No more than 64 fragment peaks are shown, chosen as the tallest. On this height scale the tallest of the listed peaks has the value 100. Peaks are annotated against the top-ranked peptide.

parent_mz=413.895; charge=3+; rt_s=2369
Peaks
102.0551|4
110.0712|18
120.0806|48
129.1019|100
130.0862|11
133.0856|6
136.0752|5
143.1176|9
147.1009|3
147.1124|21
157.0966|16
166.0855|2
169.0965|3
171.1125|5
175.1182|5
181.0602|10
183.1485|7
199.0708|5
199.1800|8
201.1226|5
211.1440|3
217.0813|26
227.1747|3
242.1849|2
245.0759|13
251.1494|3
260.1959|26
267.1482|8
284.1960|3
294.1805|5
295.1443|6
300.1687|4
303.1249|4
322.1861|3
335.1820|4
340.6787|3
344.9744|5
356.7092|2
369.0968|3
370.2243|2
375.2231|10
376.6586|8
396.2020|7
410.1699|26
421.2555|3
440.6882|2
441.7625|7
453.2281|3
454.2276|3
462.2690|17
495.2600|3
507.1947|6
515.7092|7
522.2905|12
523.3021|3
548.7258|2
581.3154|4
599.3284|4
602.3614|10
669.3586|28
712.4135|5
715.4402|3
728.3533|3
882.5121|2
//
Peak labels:
147.1124 y1
294.1805 y2
462.2690 y4
599.3284 y5
300.1687 y5(2+)
712.4135 y6
356.7092 y6(2+)
882.5121 y8
441.7625 y8(2+)
245.0759 b2
129.1019 y1-18
130.0862 y1-17
217.0813 a2
284.1960 int LGL
421.2555 int GLLH
102.0551 immonium E
110.0712 immonium H
120.0806 immonium F
Call: DELGLLHPAFK
How sure: 99%
Formula: C58H90N14O16
Calculated monoisotopic mass: 1238.6659 Da
Backbone bonds with an ion: 7 of 10
Precursor neutral mass: 1238.663 Da
Order taken from the database: D1-E2, G4-L5, P8-A9

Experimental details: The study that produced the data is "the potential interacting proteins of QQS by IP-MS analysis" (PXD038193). Biological source: Arabidopsis thaliana. Peptides were generated by digestion with trypsin. Acquired on LTQ with HCD.